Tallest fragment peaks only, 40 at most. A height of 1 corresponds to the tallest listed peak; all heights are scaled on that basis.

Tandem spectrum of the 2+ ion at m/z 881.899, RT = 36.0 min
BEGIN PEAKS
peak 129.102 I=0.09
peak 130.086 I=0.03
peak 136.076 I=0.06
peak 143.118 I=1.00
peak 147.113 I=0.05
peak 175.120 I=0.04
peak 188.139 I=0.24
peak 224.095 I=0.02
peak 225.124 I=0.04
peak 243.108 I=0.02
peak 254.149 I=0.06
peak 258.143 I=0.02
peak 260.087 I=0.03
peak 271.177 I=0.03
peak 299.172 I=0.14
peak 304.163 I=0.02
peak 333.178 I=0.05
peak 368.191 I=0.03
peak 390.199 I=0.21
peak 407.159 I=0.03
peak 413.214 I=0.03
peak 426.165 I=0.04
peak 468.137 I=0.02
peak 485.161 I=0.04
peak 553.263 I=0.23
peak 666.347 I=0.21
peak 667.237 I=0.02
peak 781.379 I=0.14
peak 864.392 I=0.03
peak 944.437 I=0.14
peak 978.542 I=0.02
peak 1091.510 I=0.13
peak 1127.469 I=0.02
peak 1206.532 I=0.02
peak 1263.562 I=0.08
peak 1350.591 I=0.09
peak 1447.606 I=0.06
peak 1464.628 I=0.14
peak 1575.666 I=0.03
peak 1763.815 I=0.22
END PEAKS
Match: [+57.0215]-IQNSGDFYDLYGGEK (prob. 0.60)
Precursor neutral mass: 1761.783 Da
Ion assignments: 147.113: y1+; 333.178: y3+; 390.199: y4+; 553.263: y5+; 666.347: y6+; 781.379: y7+; 944.437: y8+; 1091.510: y9+; 1206.532: y10+; 1263.562: y11+; 1350.591: y12+; 1464.628: y13+; 299.172: b2+; 413.214: b3+; 129.102: y1-H2O+; 130.086: y1-NH3+; 258.143: y2-H2O+; 1447.606: y13-NH3+; 1575.666: y14-NH3+; 143.118: a1+; 271.177: a2+; 243.108: int(QN); 260.087: int(SGD); 407.159: int(SGDF); 426.165: int(DFY); 136.076: immonium Y

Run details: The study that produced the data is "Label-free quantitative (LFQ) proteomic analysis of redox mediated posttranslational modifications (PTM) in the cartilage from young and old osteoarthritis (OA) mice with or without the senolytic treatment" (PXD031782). Species of origin: Mus musculus. The sample: strain: C57BL/6; material: knee joint cartilage; health: osteoarthritis (anterior cruciate ligament transection). Enzyme used for proteolysis: trypsin. What were the spectra measured on? Q Exactive HF.